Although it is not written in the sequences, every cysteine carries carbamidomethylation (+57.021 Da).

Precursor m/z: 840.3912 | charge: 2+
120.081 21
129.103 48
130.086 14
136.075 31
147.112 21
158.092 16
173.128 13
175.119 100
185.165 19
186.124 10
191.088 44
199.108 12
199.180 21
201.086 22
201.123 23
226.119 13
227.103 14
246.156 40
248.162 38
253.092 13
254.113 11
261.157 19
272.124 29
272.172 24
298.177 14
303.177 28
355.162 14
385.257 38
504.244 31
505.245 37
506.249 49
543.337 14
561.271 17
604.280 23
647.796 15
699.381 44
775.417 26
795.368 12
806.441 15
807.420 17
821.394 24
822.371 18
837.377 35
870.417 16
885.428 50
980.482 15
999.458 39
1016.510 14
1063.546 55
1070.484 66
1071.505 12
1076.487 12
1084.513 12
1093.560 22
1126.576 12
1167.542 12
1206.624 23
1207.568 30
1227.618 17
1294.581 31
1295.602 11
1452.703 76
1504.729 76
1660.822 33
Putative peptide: AEHDTAGLPWGSPGER
Estimated probability: 85%
Next best: none
PTMs: none | Chemical formula: C72H106N22O25 | Mass error: -1.2 ppm | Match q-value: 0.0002 | Protein match: Phthiodiolone/phenolphthiodiolone dimycocerosates ketoreductase (SRIMR7_37365, A0ABY3ZC02) | Position in protein: 103-118 | Species: Streptomyces rimosus | Observed mass: 1678.768 Da
Ion assignments:
120.081 21 ?
129.103 48 ?
130.086 14 ?
136.075 31 ?
147.112 21 ?
158.092 16 y1-NH3
173.128 13 ?
175.119 100 y1
185.165 19 ?
186.124 10 ?
191.088 44 ?
199.108 12 ?
199.180 21 ?
201.086 22 b2
201.123 23 ?
226.119 13 ?
227.103 14 ?
246.156 40 ?
248.162 38 ?
253.092 13 ?
254.113 11 ?
261.157 19 ?
272.124 29 ?
272.172 24 ?
298.177 14 ?
303.177 28 ?
355.162 14 ?
385.257 38 ?
504.244 31 ?
505.245 37 ?
506.249 49 ?
543.337 14 ?
561.271 17 ?
604.280 23 ?
647.796 15 ?
699.381 44 ?
775.417 26 ?
795.368 12 b8
806.441 15 ?
807.420 17 ?
821.394 24 ?
822.371 18 ?
837.377 35 ?
870.417 16 ?
885.428 50 y8
980.482 15 ?
999.458 39 ?
1016.510 14 ?
1063.546 55 ?
1070.484 66 ?
1071.505 12 ?
1076.487 12 ?
1084.513 12 ?
1093.560 22 ?
1126.576 12 y11
1167.542 12 ?
1206.624 23 ?
1207.568 30 ?
1227.618 17 y12
1294.581 31 ?
1295.602 11 ?
1452.703 76 ?
1504.729 76 ?
1660.822 33 ?
Likely interfering peptide: SSPLSHAEAQEYFGR (2+, m/z 839.89): 272.124 = b3, 870.417 = y7, 999.458 = y8, 1294.581 = y11, 1504.729 = y13

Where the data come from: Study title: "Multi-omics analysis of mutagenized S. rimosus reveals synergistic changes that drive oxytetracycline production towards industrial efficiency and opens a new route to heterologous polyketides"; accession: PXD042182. The sample is from Streptomyces rimosus subsp. rimosus. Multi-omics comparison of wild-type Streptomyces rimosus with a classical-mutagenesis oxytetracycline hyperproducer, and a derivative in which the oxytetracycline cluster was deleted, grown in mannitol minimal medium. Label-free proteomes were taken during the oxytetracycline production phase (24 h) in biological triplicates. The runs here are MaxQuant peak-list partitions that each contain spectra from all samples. The sample: material: cells. Digestion protease: trypsin. The spectra were recorded on Q Exactive HF. The software merged each recognised isotope cluster into one peak at charge 1.